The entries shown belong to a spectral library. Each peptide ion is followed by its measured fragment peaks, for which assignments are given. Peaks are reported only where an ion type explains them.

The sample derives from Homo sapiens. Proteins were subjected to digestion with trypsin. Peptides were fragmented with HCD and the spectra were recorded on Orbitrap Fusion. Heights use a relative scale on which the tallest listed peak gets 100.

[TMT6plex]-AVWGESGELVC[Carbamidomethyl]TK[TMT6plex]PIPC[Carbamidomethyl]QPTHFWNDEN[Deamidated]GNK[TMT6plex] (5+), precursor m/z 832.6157
m=102.055 i=13.4 <imm. E>
m=110.071 i=18.0 <imm. H>
m=187.071 i=15.1 <int GE>
m=230.170 i=64.9 <whole tag>
m=274.103 i=13.0 <int GES>
m=376.275 i=31.8 <y1>
m=386.150 i=17.2 <int PC[Carbamidomethyl]Q>
m=400.276 i=21.1 <b2>
m=490.320 i=19.8 <y2>
m=547.341 i=47.4 <y3>
m=586.353 i=26.1 <b3>
m=601.334 i=19.2 <int C[Carbamidomethyl]TK[TMT6plex]-H2O>
m=619.346 i=20.0 <int C[Carbamidomethyl]TK[TMT6plex]>
m=643.373 i=18.0 <b4>
m=662.366 i=39.2 <y4>
m=772.421 i=53.1 <b5>
m=791.412 i=11.6 <y5>
m=859.452 i=19.7 <b6>
m=916.473 i=24.6 <b7>
m=1020.472 i=12.1 <y7>
m=1028.961 i=10.6 <y15-NH3(2+)>
m=1037.466 i=42.9 <y15(2+)>
m=1043.586 i=17.4 <b15(2+)>
m=1045.514 i=100.0 <b8>
m=1158.600 i=34.7 <b9>
m=1206.557 i=17.2 <y8>
m=1353.628 i=13.4 <y9>
Reliability: very high